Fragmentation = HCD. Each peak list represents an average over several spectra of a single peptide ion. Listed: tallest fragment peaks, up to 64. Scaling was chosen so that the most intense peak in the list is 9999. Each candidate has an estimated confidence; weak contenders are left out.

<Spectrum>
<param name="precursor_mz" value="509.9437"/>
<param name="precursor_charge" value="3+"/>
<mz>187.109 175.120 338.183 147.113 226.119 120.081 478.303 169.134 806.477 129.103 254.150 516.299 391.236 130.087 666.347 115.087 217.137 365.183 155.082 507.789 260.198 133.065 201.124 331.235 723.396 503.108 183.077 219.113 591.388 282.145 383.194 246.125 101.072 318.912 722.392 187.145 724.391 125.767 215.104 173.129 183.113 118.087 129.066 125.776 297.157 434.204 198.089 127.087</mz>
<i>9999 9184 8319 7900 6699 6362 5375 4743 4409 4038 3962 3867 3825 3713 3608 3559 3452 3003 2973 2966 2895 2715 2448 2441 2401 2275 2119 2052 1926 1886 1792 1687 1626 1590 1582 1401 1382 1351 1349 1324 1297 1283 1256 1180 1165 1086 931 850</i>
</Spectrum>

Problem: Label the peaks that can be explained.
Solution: 147.113: y1 +K, 260.198: y2 +I, 331.235: y3 +A, 478.303: y4 +F, 591.388: y5 +L, 806.477: y7 +NT, 516.299: y9^2 +PQ, 183.077: b2 +Q(-17.03)A, 282.145: b3 +V, 383.194: b4 +T, 129.103: y1-18, 130.087: y1-17, 507.789: y9-17^2, 365.183: b4-18, 155.082: a2, 254.150: a3, 101.072: imm. Q, 120.081: imm. F

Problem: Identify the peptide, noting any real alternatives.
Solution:
1. Q(-17.03)AVTNPQNTLFAIK: high